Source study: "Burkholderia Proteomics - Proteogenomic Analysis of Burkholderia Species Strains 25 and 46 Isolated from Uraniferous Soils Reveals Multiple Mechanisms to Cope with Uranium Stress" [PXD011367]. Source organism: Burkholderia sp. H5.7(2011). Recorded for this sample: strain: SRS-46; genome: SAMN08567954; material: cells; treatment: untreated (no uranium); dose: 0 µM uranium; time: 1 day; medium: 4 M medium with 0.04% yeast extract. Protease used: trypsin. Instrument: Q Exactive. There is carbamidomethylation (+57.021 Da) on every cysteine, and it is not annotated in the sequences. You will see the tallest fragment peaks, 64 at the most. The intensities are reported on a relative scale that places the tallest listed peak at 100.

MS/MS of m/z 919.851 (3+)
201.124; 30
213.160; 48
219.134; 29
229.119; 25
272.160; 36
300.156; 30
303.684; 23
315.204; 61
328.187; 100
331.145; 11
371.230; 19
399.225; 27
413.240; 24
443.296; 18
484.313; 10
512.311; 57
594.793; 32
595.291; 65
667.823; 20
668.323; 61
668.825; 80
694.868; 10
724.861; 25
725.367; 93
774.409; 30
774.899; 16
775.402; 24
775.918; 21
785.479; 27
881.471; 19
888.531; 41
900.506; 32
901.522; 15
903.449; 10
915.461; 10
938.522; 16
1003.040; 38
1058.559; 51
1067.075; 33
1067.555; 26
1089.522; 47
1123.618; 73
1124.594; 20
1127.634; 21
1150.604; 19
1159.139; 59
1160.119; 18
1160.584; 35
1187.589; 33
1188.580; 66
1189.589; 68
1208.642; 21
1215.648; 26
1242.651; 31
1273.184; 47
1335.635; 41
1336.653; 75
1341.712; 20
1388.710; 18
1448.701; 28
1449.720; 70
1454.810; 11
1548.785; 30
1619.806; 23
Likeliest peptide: VLDLAIQEAVNHLVDQVDAGTLKPAK - 99%
Mods: none; Theoretical neutral mass: 2756.5072 Da; Matched intensity: 41%; Bond coverage: 15 of 25; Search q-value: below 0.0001
Ions assigned: 201.124: y2-NH3+, 213.160: b2+, 272.160: int GTL, 300.156: int DLA, 315.204: y3+, 328.187: b3+, 413.240: int LDLA, 443.296: y4+, 484.313: a5+, 512.311: b5+, 785.479: y8+, 900.506: y9+, 938.522: y18++, 1003.040: y19++, 1058.559: y20-NH3++, 1067.075: y20++, 1123.618: y21++, 1127.634: y11+, 1150.604: y22-NH3++, 1159.139: y22++, 1215.648: y23++, 1242.651: y12+, 1273.184: y24++, 1341.712: y13+, 1454.810: y14+